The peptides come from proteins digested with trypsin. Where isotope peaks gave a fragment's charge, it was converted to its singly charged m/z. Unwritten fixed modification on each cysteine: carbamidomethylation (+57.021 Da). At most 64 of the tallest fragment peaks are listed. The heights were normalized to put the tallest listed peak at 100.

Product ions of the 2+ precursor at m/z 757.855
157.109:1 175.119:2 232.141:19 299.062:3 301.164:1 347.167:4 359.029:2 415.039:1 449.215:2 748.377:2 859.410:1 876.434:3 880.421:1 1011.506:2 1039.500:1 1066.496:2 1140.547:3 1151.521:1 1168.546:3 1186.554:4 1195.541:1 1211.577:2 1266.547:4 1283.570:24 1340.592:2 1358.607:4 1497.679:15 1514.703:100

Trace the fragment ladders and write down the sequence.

The precursor's neutral mass is 1513.695 Da, given m/z 757.855 and charge 2+.

y ladder, read from the C-terminal end, beginning with water plus a proton (19.018):
y1 175.119: +156.101 = R
y2 232.141: +57.022 = G
y? 880.421: +648.280 = a gap, not read here
y? 1066.496: +186.075 = W
y? 1195.541: +129.045 = E
y? 1358.607: +163.066 = Y
MH+ minus the last y ion: 156.10 = R

b series, N-terminal residue first, counted from a proton (1.007):
b? 449.215: +448.208 = a gap, not read here
b? 748.377: +299.162 = a gap that may be L/I + W (this step gives no order)
b? 1283.570: +535.193 = a gap, not read here
b? 1340.592: +57.022 = G
Whole peptide (MH+, less water) minus the last b ion: 156.10 = R

Between the cleavages of b 748.377 and y 880.421, by the precursor mass: 113.09 = L/I

These singly charged ions give only part of the sequence: RYEWL<535.193>GR. Read L as L or I.

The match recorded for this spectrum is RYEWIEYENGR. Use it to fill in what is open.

Gap 535.193 -> EYEN (535.191)
Its calculated mass is 1513.695 Da, and the precursor gives 1513.695.

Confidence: confident
Peak annotations:
m/z 1514.703: parent
m/z 1283.570: b9
m/z 232.141: y2
m/z 1358.607: y10
m/z 1266.547: b9-NH3
m/z 1066.496: y8
m/z 175.119: y1
m/z 449.215: b3
m/z 1340.592: b10
m/z 748.377: b5
m/z 1195.541: y9
m/z 1151.521: b8-H2O
m/z 880.421: y7
m/z 859.410: b6-H2O
m/z 157.109: y1-H2O